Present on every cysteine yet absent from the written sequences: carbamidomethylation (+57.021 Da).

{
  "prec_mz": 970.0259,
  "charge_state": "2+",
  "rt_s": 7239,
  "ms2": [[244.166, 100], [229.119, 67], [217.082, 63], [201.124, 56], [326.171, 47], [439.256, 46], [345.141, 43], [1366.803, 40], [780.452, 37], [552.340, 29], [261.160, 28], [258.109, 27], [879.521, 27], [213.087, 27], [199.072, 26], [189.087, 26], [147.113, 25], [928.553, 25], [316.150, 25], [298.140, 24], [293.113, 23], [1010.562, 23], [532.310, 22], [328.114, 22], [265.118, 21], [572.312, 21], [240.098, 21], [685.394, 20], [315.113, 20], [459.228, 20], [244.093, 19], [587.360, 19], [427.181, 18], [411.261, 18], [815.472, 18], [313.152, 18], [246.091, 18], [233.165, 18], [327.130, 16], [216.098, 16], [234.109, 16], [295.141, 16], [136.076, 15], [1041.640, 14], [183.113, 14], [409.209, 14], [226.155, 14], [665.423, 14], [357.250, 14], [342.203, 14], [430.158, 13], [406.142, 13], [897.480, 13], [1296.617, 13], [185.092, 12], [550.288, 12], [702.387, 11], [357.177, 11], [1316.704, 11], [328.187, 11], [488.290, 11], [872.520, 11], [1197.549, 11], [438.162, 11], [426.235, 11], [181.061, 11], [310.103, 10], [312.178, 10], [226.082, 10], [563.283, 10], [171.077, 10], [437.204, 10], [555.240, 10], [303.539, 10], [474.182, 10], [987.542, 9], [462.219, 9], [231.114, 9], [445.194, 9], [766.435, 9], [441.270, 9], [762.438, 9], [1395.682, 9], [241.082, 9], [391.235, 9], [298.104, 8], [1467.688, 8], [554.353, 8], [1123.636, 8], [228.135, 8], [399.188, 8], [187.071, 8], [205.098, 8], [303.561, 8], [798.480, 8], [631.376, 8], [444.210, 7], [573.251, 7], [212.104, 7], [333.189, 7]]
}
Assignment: VESEQPDLIILDVMLPK 99%
Formula: C87H147N19O28S | Precursor mass error: -0.6 ppm
Assignments: 147.11 y1, 201.12 a2, 226.16 y2-H2O, 229.12 b2, 244.17 y2, 298.14 b3-H2O, 316.15 b3, 326.17 PDL internal, 327.13 SEQ-H2O internal, 328.19 LDV internal, 342.20 DLI internal, 345.14 SEQ internal, 357.25 y3, 427.18 b4-H2O, 439.26 PDLI internal, 441.27 ILDV internal, 445.19 b4, 459.23 LDVM internal, 474.18 ESEQ internal, 488.29 y4, 552.34 PDLII internal, 555.24 b5-H2O, 573.25 b5, 587.36 y5, 665.42 PDLIIL internal, 702.39 y6, 815.47 y7, 928.55 y8, 1041.64 y9, 1366.80 y12

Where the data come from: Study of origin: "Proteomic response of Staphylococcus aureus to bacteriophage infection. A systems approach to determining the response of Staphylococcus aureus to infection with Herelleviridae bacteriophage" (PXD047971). organism=Staphylococcus aureus. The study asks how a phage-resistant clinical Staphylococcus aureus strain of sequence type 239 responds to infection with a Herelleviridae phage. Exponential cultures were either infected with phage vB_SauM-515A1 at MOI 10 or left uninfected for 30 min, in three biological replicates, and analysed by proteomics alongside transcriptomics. Sample conditions: strain: SA191REV (sequence type 239); material: cells; medium: LB. Proteins were subjected to digestion with trypsin. Measured on Q Exactive HF.